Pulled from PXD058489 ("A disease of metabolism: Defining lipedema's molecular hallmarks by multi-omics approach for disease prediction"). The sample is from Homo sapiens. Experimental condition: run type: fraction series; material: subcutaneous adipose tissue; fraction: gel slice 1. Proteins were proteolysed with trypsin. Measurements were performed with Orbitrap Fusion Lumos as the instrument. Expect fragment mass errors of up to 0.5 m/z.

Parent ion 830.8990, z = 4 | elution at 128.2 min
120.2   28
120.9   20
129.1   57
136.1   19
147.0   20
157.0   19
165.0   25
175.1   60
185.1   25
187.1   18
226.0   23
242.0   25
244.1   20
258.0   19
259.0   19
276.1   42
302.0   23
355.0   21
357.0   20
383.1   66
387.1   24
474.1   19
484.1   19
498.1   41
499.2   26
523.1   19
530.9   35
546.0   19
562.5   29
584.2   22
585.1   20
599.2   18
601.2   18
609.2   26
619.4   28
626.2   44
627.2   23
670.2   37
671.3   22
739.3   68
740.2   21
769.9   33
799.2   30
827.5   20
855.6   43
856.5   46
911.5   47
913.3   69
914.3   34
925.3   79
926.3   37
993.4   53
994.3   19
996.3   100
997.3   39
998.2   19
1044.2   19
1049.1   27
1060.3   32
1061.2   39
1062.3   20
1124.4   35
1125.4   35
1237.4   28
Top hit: KNLQDAENFFQFQGDADDLKAWLQDAHR
Confidence: 99%
Lower-ranked matches: none close
Modified residues: none
Molecular formula: C147H214N42O47
Calculated monoisotopic mass: 3319.5647 Da
Explained intensity: 56%
Order not fixed by the main ion series: K1-Q4, F10-Q11, F12-Q13, D15-D18, A26-H27
Peak assignments: {"y1-H2O+ or y2++": 157.0, "y1+": 175.1, "b2-NH3+": 226.0, "y3+": 383.1, "b4+": 484.1, "y4+": 498.1, "b9++": 530.9, "b5+": 599.2, "y5-NH3+": 609.2, "y10++": 619.4, "y5+": 626.2, "y5+ iso1": 627.2, "b6+": 670.2, "b6+ iso1": 671.3, "y6+": 739.3, "y6+ iso1": 740.2, "b7+": 799.2, "y14++": 827.5, "y15++": 855.6, "b8+": 913.3, "b8+ iso1": 914.3, "y7+": 925.3, "y7+ iso1": 926.3, "y17++": 993.4, "y8+": 996.3, "y8+ iso1": 997.3, "b9+": 1060.3, "y9+": 1124.4, "y10+": 1237.4}